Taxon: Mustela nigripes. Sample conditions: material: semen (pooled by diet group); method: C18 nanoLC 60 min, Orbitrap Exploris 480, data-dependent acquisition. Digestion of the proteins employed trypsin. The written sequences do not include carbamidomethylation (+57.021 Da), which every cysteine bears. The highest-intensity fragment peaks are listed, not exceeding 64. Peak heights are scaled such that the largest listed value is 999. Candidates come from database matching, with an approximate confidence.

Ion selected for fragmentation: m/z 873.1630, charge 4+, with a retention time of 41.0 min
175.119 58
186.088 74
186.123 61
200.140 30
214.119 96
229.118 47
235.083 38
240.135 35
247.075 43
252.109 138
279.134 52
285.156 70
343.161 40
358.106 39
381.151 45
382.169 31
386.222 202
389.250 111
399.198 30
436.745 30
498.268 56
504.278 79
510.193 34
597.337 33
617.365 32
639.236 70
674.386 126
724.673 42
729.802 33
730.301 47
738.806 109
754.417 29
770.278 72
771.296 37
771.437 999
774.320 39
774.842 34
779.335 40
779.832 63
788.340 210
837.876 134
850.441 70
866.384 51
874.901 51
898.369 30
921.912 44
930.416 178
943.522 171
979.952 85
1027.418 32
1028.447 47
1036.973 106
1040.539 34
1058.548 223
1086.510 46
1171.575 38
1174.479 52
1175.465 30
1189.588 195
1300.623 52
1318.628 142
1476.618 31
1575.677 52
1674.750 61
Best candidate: NHEEEMKEFSSQVVGQVNVEMDATPGIDLTR
Est. probability: 99%
Mods: none; Theoretical neutral mass: 3488.6188 Da; Precursor error: +1.2 ppm; Intensity explained: 90%; Backbone bonds with an ion: 26 of 30; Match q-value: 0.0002; Neutral mass: 3488.623 Da
Fragment matches:
ion	m/z
y1	175.119
int. GQ	186.088
y3-H2O 2+	186.123
int. VN	214.119
int. VE	229.118
b2-NH3	235.083
int. MD	247.075
b2	252.109
int. VGQ	285.156
int. NVE	343.161
b3	381.151
y7 2+	386.222
y3	389.250
int. GQVN	399.198
y8 2+	436.745
y4	504.278
b4	510.193
y5	617.365
b5	639.236
y6	674.386
b19 3+	724.673
b12-H2O 2+	729.802
b12-NH3 2+	730.301
b12 2+	738.806
y7-NH3	754.417
b6	770.278
y7	771.437
b13-H2O 2+	779.335
b13-NH3 2+	779.832
b13 2+	788.340
b14 2+	837.876
b15 2+	866.384
b7	898.369
b16-NH3 2+	921.912
b16 2+	930.416
y9	943.522
b17 2+	979.952
b8	1027.418
b18-NH3 2+	1028.447
b18 2+	1036.973
y10-H2O	1040.539
y10	1058.548
b19 2+	1086.510
y11-H2O	1171.575
b9	1174.479
y11	1189.588
y12-H2O	1300.623
y12	1318.628
b12	1476.618
b13	1575.677
b14	1674.750